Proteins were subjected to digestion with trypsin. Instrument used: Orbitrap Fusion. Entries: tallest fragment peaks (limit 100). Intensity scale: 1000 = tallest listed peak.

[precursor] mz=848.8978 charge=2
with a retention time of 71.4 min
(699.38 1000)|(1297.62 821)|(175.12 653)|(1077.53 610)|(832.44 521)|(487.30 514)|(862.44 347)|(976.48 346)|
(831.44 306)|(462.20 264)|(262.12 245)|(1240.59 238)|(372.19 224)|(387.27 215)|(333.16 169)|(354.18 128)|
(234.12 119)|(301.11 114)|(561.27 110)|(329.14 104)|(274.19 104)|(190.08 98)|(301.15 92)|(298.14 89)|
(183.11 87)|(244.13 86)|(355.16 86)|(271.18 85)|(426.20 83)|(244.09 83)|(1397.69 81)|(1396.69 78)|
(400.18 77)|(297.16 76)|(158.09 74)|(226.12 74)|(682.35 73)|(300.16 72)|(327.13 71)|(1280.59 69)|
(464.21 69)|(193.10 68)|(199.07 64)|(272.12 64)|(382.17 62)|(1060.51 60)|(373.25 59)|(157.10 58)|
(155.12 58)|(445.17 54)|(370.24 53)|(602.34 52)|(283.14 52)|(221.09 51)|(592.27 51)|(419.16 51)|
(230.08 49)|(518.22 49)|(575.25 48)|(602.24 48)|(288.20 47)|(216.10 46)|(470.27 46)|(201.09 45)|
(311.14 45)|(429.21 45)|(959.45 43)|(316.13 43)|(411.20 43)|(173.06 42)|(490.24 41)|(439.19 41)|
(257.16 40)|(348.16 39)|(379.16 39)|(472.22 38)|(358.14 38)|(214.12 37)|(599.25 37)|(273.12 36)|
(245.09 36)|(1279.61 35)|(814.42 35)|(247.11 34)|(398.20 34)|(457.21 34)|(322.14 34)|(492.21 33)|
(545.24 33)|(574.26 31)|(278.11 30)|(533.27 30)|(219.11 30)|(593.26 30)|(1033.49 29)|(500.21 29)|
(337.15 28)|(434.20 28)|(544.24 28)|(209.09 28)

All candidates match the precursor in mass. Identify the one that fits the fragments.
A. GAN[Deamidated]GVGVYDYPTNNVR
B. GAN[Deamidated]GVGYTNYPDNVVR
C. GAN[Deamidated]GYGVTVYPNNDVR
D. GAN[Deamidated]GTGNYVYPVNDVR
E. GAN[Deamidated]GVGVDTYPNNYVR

GAN[Deamidated]GVGYTNYPDNVVR (B). Matches (b and y ions) = 9 for A, 15 for B, 7 for C, 7 for D and 9 for E.

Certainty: confident
Interpreted peaks: y6 at 699.38, y11 at 1297.62, y1 at 175.12, y9 at 1077.53, y4 at 487.30, y7 at 862.44, y8 at 976.48, y10 at 1240.59, a5 at 372.19, b4 at 301.11, internal DNV at 329.14, y2 at 274.19, internal PDNV at 426.20, b3 at 244.09, y12 13C at 1397.69, y12 at 1396.69, b5 at 400.18, y1-NH3 at 158.09, y6-NH3 at 682.35, internal PDN at 327.13, y11-NH3 at 1280.59, internal GY-CO at 193.10, internal N[Deamidated]GV at 272.12, b5-H2O at 382.17, y9-NH3 at 1060.51, y3 at 373.25, internal GV at 157.10, internal GY at 221.09, internal DN at 230.08, a3 at 216.10, y4-NH3 at 470.27, y8-NH3 at 959.45, internal N[Deamidated]G at 173.06, b6-H2O at 439.19, y2-NH3 at 257.16, internal YTN at 379.16, internal NV at 214.12, a4 at 273.12, y11-H2O at 1279.61, b6 at 457.21, internal GYT at 322.14, internal NY at 278.11